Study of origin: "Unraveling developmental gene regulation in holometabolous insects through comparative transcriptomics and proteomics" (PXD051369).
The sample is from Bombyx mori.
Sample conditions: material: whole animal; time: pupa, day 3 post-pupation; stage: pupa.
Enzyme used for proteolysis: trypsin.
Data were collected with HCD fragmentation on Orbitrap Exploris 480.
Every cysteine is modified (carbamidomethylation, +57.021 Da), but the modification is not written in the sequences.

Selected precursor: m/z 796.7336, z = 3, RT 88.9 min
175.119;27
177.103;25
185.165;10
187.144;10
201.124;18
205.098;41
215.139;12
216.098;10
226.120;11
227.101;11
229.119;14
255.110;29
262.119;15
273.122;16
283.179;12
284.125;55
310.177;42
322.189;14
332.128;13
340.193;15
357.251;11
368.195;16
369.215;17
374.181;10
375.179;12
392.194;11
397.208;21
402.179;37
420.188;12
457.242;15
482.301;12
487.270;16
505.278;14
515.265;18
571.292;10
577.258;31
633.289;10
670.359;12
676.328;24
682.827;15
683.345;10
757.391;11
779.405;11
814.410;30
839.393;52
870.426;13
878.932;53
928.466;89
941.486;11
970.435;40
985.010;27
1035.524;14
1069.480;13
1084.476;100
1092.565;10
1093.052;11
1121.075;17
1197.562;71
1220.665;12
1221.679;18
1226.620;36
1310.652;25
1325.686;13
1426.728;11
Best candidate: FGGGTIVENSTVGLDRDVNFYK (confidence 0.99)
PTMs: none | Chemical formula: C106H162N28O35 | Calculated mass: 2387.1757 Da | Matched intensity: 42% | Cleavages seen: 17 of 21 | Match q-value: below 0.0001 | Taxon: Bombyx mori | Neutral mass: 2387.179 Da
Fragment assignments:
| m/z | ion |
|---|---|
| 928.47 | y16++ |
| 878.93 | y15++ |
| 310.18 | y2 |
| 205.10 | b2 |
| 402.18 | b5-H2O |
| 1226.62 | y10 |
| 814.41 | y14++ |
| 985.01 | y17++ |
| 177.10 | a2 |
| 515.27 | b6-H2O |
| 1121.08 | y21++ |
| 273.12 | internal-GGGT |
| 457.24 | y3 |
| 262.12 | b3 |
| 1035.52 | y18++ |
| 1325.69 | y11 |
| 870.43 | y15-NH3++ |
| 670.36 | y5 |
| 420.19 | b5 |
| 941.49 | y7 |
| 757.39 | y13++ |
| 1426.73 | y12 |
| 392.19 | a5 |
| 1092.57 | y20++ |
| 571.29 | y4 |
| 216.10 | internal-GGT |